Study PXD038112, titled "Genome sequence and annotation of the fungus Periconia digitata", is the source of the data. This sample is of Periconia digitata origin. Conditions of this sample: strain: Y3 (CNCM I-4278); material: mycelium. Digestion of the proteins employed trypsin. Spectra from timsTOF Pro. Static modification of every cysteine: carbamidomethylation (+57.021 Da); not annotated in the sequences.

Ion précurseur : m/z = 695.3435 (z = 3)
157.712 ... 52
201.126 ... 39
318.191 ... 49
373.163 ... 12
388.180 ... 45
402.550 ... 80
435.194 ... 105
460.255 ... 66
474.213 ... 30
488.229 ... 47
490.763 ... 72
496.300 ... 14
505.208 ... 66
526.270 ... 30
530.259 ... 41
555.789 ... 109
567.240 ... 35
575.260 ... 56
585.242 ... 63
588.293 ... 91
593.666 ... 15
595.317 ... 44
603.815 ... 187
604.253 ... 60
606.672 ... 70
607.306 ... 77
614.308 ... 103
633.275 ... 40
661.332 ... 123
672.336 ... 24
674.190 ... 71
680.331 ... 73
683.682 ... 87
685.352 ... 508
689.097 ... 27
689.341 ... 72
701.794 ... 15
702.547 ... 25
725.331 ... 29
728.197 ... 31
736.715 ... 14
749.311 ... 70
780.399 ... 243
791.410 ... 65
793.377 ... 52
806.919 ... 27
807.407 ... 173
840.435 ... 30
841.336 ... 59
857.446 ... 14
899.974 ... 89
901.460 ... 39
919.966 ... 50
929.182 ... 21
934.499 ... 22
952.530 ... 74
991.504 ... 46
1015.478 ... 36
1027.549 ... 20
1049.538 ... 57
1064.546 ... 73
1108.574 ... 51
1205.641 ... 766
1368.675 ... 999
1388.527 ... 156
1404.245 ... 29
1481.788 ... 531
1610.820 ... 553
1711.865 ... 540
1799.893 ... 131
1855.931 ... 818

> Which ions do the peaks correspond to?
y5 530.259
y7 +LH 780.399
y9 2+ +SL 490.763
y10 +Q 1108.574
y11 +P 1205.641
y12 +Y 1368.675
y13 +I 1481.788
y14 +E 1610.820
y15 +T 1711.865
y16 2+ +S 899.974
y17 +G 1855.931
b4 373.163
b5 +T 474.213
y17-NH3 2+ 919.966
b6-H2O 585.242
a2 201.126
prec-H2O 3+ 689.341

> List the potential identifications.
DLGSTEIYPQSLLHSPNGR
Confidence: confident, 99%

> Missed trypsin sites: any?
No.